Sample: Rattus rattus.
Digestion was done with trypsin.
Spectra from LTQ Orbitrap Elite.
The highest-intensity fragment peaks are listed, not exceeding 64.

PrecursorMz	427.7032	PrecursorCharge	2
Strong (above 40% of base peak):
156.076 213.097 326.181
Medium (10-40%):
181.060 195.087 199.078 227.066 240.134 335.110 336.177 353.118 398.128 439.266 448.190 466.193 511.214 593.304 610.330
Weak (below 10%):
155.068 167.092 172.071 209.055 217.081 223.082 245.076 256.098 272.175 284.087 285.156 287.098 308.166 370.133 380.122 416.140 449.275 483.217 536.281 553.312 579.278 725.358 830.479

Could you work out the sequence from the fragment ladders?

The precursor ion (m/z 427.7032, charge 2+) has a neutral mass of 853.392 Da.

The y ions, taken from the C-terminus, build up from water plus a proton (19.018):
y1 156.076: +137.058 = H
y2 213.097: +57.021 = G
y3 326.181: +113.084 = L/I
y4 439.266: +113.085 = L/I
y5 553.312: +114.046 = N
y6 610.330: +57.018 = G
y7 725.358: +115.028 = D
Delta (MH+ - last y): 129.04 = E

b series, read from the N-terminus, beginning at a proton (1.007):
b2 245.076: +244.069 = a gap, perhaps D + E, or M(+15.99) + P
b4 416.140: +171.064 = a gap, perhaps G + N

We match the spectrum to EDGNILGH, calculated mass 853.393 Da. These steps cannot tell L from I.

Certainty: firm, 99%
Ion assignments: 156.076 = y1; 172.071 = internal GN; 195.087 = y2-18; 213.097 = y2; 217.081 = a2; 227.066 = b2-18; 245.076 = b2; 284.087 = b3-18; 285.156 = internal GNI; 287.098 = internal DGN; 326.181 = y3; 398.128 = b4-18; 416.140 = b4; 439.266 = y4; 511.214 = b5-18; 536.281 = y5-17; 553.312 = y5; 593.304 = y6-17; 610.330 = y6; 725.358 = y7